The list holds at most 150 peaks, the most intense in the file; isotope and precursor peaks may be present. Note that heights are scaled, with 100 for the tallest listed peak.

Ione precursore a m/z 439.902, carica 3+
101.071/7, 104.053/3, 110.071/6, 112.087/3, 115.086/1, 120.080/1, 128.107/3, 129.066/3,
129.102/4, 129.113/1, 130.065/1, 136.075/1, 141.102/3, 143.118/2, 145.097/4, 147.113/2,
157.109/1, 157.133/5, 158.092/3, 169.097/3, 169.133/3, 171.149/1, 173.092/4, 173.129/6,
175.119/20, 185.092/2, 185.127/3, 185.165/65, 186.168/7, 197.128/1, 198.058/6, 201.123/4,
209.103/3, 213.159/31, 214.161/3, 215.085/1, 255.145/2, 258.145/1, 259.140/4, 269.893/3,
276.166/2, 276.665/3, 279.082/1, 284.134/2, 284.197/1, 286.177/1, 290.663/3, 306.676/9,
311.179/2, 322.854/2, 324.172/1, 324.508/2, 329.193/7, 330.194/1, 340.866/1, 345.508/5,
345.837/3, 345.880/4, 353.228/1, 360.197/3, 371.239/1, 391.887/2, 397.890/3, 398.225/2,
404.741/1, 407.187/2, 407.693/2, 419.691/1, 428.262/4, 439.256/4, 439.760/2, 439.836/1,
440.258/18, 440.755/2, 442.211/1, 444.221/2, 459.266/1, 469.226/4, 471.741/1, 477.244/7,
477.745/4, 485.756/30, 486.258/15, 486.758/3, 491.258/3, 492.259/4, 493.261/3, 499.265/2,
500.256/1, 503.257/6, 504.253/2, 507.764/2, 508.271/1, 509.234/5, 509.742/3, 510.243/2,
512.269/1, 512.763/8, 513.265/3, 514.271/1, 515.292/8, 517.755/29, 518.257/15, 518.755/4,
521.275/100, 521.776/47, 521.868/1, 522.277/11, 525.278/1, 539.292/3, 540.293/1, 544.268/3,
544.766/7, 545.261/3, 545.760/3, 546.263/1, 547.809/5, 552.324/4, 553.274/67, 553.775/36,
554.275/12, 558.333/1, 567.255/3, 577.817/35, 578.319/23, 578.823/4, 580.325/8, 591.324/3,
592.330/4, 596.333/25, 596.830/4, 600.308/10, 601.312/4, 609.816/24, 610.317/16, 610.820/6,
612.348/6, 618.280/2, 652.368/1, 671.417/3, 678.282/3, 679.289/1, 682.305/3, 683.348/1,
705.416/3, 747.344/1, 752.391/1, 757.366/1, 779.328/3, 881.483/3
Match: VLAPVRDSGM(+15.99)TR
How sure: secure, 99%
Matched intensity: 66% | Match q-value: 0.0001 | Order not shown by the fragments: R6-D7, S8-M10
Annotation: 104.053 (Imm-M) | 112.087 (Imm-R-NH3) | 129.113 (Imm-R) | 157.109 (y1-H2O) | 158.092 (y1-NH3) | 175.119 (y1) | 185.165 (a2) | 186.168 (a2 isotope) | 213.159 (b2) | 214.161 (b2 isotope) | 259.140 (y2-NH3) | 276.166 (y2) | 284.134 (y5 2+) | 284.197 (b3) | 345.508 (y9 3+) | 353.228 (int PVR) | 419.691 (y7 2+) | 469.226 (y8 2+) | 485.756 (y9-CH4SO 2+) | 486.258 (y9-CH4SO 2+ isotope) | 486.758 (y9-CH4SO 2+ 2nd isotope) | 503.257 (y5-CH4SO) | 512.763 (b10-H2O 2+) | 513.265 (b10-H2O 2+ isotope) | 517.755 (y9 2+) | 518.257 (y9 2+ isotope) | 518.755 (y9 2+ 2nd isotope) | 521.275 (y10-CH4SO 2+) | 521.776 (y10-CH4SO 2+ isotope) | 522.277 (y10-CH4SO 2+ 2nd isotope) | 544.268 (y10-H2O 2+) | 544.766 (y10-NH3 2+) | 553.274 (y10 2+) | 553.775 (y10 2+ isotope) | 554.275 (y10 2+ 2nd isotope) | 567.255 (y5) | 577.817 (y11-CH4SO 2+) | 578.319 (y11-CH4SO 2+ isotope) | 578.823 (y11-CH4SO 2+ 2nd isotope) | 609.816 (y11 2+) | 610.317 (y11 2+ isotope) | 610.820 (y11 2+ 2nd isotope) | 618.280 (y6-CH4SO)

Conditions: Sample species: Frankia alni ACN14a. The digestion used trypsin. Run on Q Exactive.